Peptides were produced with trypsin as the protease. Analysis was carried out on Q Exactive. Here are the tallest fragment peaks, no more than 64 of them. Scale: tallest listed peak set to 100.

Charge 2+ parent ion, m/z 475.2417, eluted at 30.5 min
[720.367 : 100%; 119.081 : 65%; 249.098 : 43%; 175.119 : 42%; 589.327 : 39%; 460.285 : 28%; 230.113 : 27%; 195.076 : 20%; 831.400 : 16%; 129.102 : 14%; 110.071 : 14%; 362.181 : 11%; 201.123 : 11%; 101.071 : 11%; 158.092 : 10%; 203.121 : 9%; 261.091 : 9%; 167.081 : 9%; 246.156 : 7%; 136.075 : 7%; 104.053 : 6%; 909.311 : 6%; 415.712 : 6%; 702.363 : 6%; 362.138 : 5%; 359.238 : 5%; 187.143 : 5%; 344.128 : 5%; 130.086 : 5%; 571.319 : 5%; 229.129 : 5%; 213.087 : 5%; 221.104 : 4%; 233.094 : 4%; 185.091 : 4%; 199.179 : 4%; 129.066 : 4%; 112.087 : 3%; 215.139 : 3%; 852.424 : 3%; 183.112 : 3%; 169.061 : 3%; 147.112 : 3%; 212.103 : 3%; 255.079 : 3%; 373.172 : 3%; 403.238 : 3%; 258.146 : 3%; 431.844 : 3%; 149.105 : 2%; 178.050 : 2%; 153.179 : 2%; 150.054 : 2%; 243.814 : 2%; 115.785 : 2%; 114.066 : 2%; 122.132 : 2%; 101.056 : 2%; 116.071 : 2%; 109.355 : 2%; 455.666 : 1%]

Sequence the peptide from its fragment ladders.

Precursor m/z 475.2417, charge 2+, neutral mass 948.469 Da.

y-ion ladder, read starting at the C-terminus, from H2O plus a proton (19.018):
y1 175.119: +156.101 = R
y2 246.156: +71.037 = A
y3 359.238: +113.082 = L/I
y4 460.285: +101.047 = T
y5 589.327: +129.042 = E
y6 720.367: +131.040 = M
Last y ion to whole peptide (MH+): 229.11 = a gap that could be Q + T

Combined: <gap 229.11>METLAR. These steps give only the mass of each gap. Any L could be I.

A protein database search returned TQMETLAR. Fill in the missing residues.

Gap 229.11 -> TQ (229.106)
Calculated mass 948.470 Da; observed 948.469 Da.

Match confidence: secure
Identified fragments:
  175.119 y1
  246.156 y2
  359.238 y3
  460.285 y4
  589.327 y5
  720.367 y6
  230.113 b2
  158.092 y1-NH3
  229.129 y2-NH3
  571.319 y5-H2O
  702.363 y6-H2O
  831.400 y7-NH3
  415.712 y7-H2O++
  212.103 b2-H2O
  213.087 b2-NH3
  344.128 b3-NH3
  187.143 internal TL-CO
  215.139 internal TL
  233.094 internal ME-CO
  261.091 internal ME
  362.138 internal MET
  101.071 imm Q
  104.053 imm M
  112.087 imm R-NH3